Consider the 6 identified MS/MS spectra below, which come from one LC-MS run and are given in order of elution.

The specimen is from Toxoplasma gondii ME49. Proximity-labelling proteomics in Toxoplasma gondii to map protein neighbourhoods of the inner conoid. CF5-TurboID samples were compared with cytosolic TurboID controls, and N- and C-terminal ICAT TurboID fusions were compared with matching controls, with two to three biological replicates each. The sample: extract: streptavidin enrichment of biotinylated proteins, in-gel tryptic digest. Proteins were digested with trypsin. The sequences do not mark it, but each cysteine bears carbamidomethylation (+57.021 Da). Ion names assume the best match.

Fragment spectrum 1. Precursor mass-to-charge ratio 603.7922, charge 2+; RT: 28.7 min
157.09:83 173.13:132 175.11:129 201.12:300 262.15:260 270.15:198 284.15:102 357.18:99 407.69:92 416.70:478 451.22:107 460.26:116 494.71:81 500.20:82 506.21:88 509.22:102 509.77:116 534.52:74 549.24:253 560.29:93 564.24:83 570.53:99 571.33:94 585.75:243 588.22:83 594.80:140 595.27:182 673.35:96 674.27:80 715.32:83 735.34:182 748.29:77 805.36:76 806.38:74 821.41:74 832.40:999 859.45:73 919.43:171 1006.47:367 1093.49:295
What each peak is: a2 = 173.13 | b2 = 201.12 | y2 = 262.15 | b3-H2O = 270.15 | b4-H2O = 357.18 | y7-H2O^2 = 407.69 | y7^2 = 416.70 | y6 = 735.34 | y7 = 832.40 | y8 = 919.43 | y9 = 1006.47 | y10 = 1093.49
Plausible peptides:
* LSSSPWTADSR | 0.99

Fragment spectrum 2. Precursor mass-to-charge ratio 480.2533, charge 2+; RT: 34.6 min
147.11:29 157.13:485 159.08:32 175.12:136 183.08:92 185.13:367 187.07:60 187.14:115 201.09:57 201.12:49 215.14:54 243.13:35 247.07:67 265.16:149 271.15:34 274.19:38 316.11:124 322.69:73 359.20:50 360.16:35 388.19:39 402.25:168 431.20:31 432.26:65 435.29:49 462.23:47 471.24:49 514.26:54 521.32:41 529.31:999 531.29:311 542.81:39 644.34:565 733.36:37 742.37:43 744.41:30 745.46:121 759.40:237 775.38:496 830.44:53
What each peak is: a2 = 157.13 | y1 = 175.12 | b2 = 185.13 | int. SL = 201.12 | int. MD = 247.07 | y5^2 = 265.16 | int. LMD = 360.16 | y7^2 = 388.19 | b4 = 431.20 | y4 = 432.26 | y5 = 529.31 | y6 = 644.34 | y7 = 775.38
Plausible peptides:
* ALMDPSLGR | 0.99

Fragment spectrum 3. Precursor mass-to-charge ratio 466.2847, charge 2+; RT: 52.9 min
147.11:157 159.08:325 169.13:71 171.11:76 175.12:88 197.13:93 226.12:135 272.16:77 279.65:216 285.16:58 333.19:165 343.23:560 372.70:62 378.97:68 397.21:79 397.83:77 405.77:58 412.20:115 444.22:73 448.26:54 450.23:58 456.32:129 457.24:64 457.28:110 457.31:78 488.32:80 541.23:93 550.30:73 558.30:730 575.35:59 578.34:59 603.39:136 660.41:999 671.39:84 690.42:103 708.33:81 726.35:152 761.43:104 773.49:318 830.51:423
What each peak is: y1 = 147.11 | b2 = 159.08 | int. PV-CO = 169.13 | int. GL = 171.11 | int. PV = 197.13 | b3 = 272.16 | y3 = 343.23 | y4 = 456.32 | p-H2O^2 = 457.28 | y5 = 603.39 | y6 = 660.41 | y7 = 773.49 | y8 = 830.51
Plausible peptides:
* TGLGFLPVK | 0.99

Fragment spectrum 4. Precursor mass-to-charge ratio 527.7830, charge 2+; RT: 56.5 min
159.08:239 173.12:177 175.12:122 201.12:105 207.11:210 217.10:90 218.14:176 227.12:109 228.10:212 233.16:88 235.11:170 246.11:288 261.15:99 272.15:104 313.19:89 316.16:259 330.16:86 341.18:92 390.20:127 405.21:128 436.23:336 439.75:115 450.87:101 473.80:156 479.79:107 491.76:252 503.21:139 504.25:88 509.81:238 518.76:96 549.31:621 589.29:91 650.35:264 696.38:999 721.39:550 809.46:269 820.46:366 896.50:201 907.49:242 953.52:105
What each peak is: a2 = 207.11 | b2-H2O = 217.10 | b2 = 235.11 | b3-H2O = 316.16 | y4 = 390.20 | y6 = 650.35 | y7 = 721.39 | y8 = 820.46 | y9 = 907.49
Plausible peptides:
* FSVAFLGDAK | 0.99

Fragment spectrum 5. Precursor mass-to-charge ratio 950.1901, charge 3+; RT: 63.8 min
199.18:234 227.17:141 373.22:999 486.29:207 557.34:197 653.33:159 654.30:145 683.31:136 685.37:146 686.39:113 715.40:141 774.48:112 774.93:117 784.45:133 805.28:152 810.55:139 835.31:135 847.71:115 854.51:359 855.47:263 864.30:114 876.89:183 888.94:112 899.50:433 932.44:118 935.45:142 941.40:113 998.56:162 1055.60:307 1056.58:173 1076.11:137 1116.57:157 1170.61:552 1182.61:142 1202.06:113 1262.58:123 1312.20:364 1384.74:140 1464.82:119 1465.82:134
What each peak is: y3 = 373.22 | y5 = 557.34 | b7 = 854.51 | y8 = 899.50 | y9 = 998.56 | y11 = 1170.61 | y13 = 1384.74 | b13 = 1464.82 | b13+i = 1465.82
Plausible peptides:
* LLTQELRPQQGTVTLDGVDVQAIPTR | 0.90

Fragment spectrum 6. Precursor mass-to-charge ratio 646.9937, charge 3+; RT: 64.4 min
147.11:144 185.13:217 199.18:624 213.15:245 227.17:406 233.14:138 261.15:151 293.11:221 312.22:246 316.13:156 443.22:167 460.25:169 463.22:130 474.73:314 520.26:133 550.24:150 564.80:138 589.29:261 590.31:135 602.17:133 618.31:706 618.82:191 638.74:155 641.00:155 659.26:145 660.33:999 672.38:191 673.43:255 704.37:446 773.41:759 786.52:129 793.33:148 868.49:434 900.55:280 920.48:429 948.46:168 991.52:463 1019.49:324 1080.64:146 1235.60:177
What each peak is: a2 = 199.18 | int. YE = 293.11 | int. PM[Oxidation]A = 316.13 | y5-NH3 = 443.22 | y5 = 460.25 | y6 = 589.29 | y12^2 = 618.31 | y7 = 660.33 | b6 = 704.37 | y8 = 773.41 | y9 = 920.48 | b8 = 948.46 | y10 = 991.52 | b9 = 1019.49 | y12 = 1235.60
Plausible peptides:
* LLYEANPM[Oxidation]AFLAEQAGGK | 0.90